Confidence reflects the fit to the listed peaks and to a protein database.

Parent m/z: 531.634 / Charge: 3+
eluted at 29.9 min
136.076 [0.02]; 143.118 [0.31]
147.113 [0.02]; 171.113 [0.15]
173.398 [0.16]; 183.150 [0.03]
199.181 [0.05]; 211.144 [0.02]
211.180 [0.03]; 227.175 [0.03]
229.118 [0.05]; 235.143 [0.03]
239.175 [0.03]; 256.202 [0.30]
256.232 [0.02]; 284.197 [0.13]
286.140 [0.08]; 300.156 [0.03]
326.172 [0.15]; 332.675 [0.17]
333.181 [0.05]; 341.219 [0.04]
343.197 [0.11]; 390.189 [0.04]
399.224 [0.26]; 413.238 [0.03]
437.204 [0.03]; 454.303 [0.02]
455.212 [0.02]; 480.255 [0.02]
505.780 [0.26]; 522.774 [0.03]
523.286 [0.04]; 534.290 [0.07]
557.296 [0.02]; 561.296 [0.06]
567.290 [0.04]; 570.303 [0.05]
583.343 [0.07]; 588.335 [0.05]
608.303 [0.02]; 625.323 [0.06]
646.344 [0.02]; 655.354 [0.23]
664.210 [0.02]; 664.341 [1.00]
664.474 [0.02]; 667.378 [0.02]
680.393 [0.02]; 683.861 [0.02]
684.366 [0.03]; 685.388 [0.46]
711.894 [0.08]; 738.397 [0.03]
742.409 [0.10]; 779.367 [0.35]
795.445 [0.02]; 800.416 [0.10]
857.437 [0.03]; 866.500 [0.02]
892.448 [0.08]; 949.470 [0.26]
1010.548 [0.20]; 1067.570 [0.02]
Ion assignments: 147.113 -> y1; 588.335 -> y5; 685.388 -> y6; 343.197 -> y6^2; 800.416 -> y7; 1010.548 -> y9; 505.780 -> y9^2; 570.303 -> y10^2; 655.354 -> y12^2; 711.894 -> y13^2; 171.113 -> b1; 284.197 -> b2; 341.219 -> b3; 454.303 -> b4; 583.343 -> b5; 680.393 -> b6; 667.378 -> y6-H2O; 561.296 -> y10-H2O^2; 646.344 -> y12-H2O^2; 143.118 -> a1; 256.202 -> a2; 183.150 -> internal PI-CO; 211.144 -> internal PI; 229.118 -> internal ID; 300.156 -> internal GLE; 326.172 -> internal PID; 413.238 -> internal LGLE; 455.212 -> internal EPID
Best candidate: [+57.0215]-LLGLEPIDPPKSEK
Confidence: good
Modifications: carbamidomethylation on the N-terminus
Monoisotopic mass: 1591.8821 Da
Intensity explained: 48%
Backbone bonds with an ion: 10 of 13
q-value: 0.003
Protein match: Cytochrome c oxidase subunit 1 (ctaD2, A0A0D8FS82)
Position in protein: 96-109
Observed mass: 1591.880 Da
Stretches of unproven order: P10-E13

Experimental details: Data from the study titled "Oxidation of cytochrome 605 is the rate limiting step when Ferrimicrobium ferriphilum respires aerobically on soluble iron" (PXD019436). organism=Ferrimicrobium acidiphilum DSM 19497. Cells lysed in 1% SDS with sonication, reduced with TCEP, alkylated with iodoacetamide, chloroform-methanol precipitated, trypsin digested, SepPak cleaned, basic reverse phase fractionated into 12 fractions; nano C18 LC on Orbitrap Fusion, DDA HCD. Conditions of this sample: run type: fraction series; strain: DSM 19497; material: cells; fraction: basic reverse phase fraction 10. Proteolysis: trypsin. For these measurements the instrument was Orbitrap Fusion and fragmentation was done by HCD.